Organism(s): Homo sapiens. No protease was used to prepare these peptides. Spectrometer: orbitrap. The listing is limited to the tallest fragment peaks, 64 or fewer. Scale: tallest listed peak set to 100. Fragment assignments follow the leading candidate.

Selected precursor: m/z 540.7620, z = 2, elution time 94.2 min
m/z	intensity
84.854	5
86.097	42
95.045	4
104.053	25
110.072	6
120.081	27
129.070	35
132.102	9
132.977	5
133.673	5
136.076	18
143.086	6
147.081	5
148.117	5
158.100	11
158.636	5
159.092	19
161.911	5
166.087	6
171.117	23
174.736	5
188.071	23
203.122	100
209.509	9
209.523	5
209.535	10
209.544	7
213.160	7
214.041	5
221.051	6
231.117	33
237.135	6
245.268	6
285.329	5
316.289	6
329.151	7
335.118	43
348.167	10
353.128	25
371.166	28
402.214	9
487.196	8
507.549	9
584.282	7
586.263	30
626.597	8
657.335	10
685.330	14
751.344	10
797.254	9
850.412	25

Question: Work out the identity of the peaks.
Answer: y1 at 166.087 | y3 at 402.214 | y6 at 751.344 | y7 at 850.412 | b2 at 231.117 | a2 at 203.122 | int(SDFH) at 487.196 | imm(M) at 104.053 | imm(H) at 110.072 | imm(F) at 120.081

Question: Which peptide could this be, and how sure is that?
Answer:
1. MVVSDFHVF | 98%